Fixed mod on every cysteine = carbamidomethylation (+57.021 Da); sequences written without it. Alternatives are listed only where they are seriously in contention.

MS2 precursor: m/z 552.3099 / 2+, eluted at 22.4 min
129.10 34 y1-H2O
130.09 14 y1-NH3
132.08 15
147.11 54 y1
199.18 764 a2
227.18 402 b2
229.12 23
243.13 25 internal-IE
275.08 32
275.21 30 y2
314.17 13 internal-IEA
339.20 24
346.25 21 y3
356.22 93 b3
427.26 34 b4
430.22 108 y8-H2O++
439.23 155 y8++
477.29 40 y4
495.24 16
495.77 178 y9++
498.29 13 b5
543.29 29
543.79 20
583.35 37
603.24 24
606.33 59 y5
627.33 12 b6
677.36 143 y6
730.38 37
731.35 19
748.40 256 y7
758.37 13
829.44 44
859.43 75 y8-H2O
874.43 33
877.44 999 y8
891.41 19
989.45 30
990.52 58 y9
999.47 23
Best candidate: LIEAAEMAKK 0.99
Modified residues: none
Monoisotopic mass: 1102.6056 Da
Mass error: -0.3 ppm
Bonds covered: 9 of 9
Order not fixed by the main ion series: none

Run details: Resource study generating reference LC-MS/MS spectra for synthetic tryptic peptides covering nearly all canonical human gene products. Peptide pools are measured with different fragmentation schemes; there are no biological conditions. Sample conditions: run type: standard. Peptides were fragmented with HCD. Material: synthetic peptides.